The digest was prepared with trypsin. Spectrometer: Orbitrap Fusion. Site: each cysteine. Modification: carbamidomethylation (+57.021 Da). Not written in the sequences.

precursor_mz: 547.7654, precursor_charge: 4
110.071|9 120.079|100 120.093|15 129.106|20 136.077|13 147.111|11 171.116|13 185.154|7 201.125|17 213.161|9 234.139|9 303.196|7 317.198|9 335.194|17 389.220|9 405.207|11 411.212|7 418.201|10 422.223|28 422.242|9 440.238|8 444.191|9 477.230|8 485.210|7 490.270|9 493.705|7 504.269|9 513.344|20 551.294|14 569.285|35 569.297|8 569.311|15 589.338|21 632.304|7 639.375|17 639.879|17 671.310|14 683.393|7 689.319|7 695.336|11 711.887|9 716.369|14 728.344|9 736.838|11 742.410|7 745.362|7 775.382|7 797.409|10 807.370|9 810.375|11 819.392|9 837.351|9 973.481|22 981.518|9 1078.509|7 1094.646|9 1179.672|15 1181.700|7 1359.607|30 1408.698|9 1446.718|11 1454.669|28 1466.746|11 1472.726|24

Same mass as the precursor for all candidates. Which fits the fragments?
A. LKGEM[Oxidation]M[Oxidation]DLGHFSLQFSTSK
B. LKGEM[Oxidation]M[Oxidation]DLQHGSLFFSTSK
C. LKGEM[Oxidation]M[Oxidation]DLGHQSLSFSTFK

B. The number of matched b and y ions is 8 for A, 13 for B and 8 for C.

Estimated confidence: almost certain, 99%
Labelled peaks: 147.111 = y(1), 335.194 = y(3), 422.223 = y(4), 569.297 = y(5), 716.369 = y(6), 973.481 = y(9), 1466.746 = y(13), 807.370 = y(14)^2, 837.351 = b(7), 1078.509 = b(9), 1359.607 = b(12), 736.838 = b(13)^2, 810.375 = b(14)^2, 671.310 = b(12)-18^2, 1408.698 = b(13)-64, 1454.669 = b(13)-18, 728.344 = b(13)-17^2, 110.071 = immonium H, 120.079 = immonium F